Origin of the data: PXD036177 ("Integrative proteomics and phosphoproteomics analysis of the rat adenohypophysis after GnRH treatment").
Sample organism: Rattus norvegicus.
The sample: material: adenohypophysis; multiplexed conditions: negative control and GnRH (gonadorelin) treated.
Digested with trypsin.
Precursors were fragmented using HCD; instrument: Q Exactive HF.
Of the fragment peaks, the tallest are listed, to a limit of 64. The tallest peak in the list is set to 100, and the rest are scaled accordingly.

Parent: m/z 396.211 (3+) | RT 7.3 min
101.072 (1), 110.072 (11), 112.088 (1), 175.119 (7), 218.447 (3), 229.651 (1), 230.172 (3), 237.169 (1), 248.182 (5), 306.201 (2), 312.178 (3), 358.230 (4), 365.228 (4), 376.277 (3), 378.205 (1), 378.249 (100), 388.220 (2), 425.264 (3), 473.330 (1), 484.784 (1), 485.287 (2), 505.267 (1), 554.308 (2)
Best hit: [+229.1629]-QM[+15.9949]QEIHR, probability 0.99
Formula: C46[13C]4H84N15[15N]O15S
Theoretical neutral mass: 1185.6127 Da
Explained intensity: 22%
Cleavages seen: 6 of 6
Residues the ladder does not order: none
Peak assignments: 175.12 -> y(1)+ | 312.18 -> y(2)+ | 425.26 -> y(3)+ | 554.31 -> y(4)+ | 358.23 -> b(1)+ | 505.27 -> b(2)+ | 101.07 -> Imm-Q | 110.07 -> Imm-H | 112.09 -> Imm-R-NH3 | 230.17 -> tag ion